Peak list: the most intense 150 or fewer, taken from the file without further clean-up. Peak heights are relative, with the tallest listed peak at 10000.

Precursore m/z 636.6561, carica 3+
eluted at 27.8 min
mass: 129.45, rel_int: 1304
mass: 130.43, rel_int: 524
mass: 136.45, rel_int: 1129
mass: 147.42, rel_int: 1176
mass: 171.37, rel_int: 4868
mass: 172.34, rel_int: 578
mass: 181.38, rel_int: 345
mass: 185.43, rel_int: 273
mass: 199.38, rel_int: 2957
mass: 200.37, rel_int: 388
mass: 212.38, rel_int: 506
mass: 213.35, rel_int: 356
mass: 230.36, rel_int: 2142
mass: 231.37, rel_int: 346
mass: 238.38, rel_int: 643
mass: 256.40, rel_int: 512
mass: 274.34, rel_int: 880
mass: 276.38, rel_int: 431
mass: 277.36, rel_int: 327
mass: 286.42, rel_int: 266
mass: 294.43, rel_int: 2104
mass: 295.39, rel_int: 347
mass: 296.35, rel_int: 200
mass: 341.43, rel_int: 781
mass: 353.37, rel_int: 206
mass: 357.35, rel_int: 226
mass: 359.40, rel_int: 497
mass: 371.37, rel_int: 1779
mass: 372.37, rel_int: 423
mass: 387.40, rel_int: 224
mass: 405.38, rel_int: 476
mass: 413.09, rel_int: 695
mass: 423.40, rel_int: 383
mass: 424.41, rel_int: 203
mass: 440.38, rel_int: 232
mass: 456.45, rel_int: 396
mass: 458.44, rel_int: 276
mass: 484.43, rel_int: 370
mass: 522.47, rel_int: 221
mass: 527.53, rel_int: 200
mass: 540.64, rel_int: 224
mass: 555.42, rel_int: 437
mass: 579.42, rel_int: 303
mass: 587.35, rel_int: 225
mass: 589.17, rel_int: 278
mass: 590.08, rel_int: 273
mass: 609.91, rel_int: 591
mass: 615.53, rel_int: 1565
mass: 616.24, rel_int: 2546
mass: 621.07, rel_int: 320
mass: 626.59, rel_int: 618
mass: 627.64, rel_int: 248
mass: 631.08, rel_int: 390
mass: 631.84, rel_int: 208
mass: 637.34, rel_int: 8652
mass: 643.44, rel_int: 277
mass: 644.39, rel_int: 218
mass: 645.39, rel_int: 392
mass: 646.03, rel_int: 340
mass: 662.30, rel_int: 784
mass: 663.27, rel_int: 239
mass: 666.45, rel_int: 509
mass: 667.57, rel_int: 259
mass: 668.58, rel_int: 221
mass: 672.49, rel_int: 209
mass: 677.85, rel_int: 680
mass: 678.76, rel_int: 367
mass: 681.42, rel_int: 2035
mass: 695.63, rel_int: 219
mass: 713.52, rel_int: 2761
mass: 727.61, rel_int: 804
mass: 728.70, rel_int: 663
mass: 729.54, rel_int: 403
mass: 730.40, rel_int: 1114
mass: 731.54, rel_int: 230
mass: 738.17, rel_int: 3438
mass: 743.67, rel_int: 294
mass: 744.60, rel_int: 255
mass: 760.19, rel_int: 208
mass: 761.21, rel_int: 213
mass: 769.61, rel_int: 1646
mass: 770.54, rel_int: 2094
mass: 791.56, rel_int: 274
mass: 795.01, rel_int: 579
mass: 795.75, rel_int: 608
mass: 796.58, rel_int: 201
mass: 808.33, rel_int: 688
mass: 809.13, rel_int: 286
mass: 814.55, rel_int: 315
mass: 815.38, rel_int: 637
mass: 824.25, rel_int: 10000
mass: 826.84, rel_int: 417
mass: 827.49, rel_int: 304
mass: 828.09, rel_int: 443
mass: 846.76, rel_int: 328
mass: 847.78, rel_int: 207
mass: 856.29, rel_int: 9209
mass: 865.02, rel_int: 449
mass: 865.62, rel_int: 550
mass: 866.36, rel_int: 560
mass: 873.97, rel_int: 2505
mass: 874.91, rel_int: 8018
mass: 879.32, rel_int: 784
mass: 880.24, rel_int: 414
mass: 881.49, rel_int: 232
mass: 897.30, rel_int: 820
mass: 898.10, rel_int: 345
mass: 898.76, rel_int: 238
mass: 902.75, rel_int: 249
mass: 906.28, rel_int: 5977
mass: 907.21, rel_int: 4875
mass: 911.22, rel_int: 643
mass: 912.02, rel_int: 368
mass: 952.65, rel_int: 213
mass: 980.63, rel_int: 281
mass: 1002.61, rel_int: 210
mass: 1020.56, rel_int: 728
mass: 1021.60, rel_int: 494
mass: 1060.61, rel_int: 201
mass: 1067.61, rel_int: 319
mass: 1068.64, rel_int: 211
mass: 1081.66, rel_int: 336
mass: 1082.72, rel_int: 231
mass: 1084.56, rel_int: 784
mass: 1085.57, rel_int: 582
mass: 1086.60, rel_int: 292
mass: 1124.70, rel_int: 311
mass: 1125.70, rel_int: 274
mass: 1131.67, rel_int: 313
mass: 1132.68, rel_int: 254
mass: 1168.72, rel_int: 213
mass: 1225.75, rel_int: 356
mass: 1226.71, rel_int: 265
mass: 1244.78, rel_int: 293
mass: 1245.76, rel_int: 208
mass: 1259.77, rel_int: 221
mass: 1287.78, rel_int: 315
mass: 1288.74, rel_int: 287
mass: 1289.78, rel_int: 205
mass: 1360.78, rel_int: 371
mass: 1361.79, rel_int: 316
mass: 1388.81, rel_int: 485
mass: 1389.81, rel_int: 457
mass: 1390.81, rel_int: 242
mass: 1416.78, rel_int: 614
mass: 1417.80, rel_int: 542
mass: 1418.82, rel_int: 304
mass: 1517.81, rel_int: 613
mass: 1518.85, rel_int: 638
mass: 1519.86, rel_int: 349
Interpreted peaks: 136.45 (Y immonium); 147.42 (y(1)); 171.37 (a(2)); 199.38 (b(2)); 256.40 (b(3)); 294.43 (y(2)); 371.37 (b(4)); 372.37 (b(4)+i); 423.40 (y(3)); 484.43 (b(5)); 555.42 (b(6)); 643.44 (y(5)); 730.40 (y(6)); 731.54 (y(6)+i); 769.61 (y(14)(2+)); 897.30 (y(17)-18(2+)); 906.28 (y(17)(2+))
Possible peptides:
- PTGDLALRPGTVSGYEM[+15.9949]K	0.99
Modified residues: oxidation on M17 | Monoisotopic mass: 1906.9459 Da | Precursor error: +0.3 ppm | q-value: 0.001 | Protein: Periaxin (Prx, O55103) | Residues: 101-118 | Species: Mus musculus | Cleavage: one end was not made by the enzyme

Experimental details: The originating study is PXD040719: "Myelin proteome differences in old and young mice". This one is from Mus musculus. The sample: strain: C57BL/6J; material: sciatic nerve myelin fraction (pooled nerves); extract: myelin isolated by sucrose gradient ultracentrifugation. Digestion was done with trypsin. Spectra were recorded on Orbitrap Fusion Lumos using HCD fragmentation. Fragments were measured at unit resolution, so match them within 0.5 m/z.